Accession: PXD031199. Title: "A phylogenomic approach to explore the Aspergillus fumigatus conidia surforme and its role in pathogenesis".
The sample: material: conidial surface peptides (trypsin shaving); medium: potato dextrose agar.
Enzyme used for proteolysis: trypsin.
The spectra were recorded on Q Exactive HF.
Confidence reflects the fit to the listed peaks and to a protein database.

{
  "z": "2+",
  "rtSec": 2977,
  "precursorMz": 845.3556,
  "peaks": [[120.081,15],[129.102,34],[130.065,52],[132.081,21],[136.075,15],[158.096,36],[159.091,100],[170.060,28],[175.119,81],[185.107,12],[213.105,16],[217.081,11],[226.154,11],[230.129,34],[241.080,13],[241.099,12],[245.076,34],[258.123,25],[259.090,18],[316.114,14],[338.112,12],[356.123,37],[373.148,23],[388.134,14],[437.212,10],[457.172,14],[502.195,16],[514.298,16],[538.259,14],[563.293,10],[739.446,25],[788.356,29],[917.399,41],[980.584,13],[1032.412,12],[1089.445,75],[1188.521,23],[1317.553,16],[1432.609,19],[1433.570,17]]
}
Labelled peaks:
m/z 120.081: imm(F)
m/z 136.075: imm(Y)
m/z 159.091: imm(W)
m/z 175.119: y1
m/z 217.081: internal ES
m/z 230.129: a2
m/z 245.076: internal DE
m/z 258.123: b2
m/z 316.114: internal ADE
m/z 373.148: b3
m/z 437.212: y3
m/z 502.195: b4
m/z 538.259: y4
m/z 788.356: y6
m/z 917.399: y7
m/z 1032.412: y8
m/z 1089.445: y9
m/z 1188.521: y10
m/z 1317.553: y11
m/z 1432.609: y12
Sequence: WADEVGDESYTFDR - 99%
PTMs: none
Calculated monoisotopic mass: 1688.6954 Da
Explained intensity: 59%
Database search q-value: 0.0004
Observed mass: 1688.697 Da
Stretches of unproven order: W1-A2, S9-Y10, F12-D13